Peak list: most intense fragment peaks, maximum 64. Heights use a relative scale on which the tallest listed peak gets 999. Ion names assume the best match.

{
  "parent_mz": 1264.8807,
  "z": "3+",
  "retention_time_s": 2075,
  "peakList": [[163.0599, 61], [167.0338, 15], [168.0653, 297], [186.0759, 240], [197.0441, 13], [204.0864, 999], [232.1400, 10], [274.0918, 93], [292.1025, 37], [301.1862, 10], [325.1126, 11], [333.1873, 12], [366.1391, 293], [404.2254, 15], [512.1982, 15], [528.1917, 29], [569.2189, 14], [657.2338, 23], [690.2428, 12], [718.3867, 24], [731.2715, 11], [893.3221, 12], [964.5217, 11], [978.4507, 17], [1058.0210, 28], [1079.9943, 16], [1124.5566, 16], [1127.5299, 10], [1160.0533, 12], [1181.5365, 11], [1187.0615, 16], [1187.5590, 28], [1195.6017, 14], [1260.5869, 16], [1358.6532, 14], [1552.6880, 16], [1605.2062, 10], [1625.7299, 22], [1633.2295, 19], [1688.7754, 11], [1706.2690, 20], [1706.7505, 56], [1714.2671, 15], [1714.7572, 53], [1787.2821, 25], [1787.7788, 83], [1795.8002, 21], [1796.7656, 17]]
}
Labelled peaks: nothing assigned
Likeliest peptide: no reliable match

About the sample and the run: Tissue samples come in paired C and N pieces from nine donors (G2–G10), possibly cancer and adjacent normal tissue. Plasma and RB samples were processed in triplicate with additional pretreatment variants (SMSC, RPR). The proteins underwent trypsin digestion. Fragmentation mode: HCD.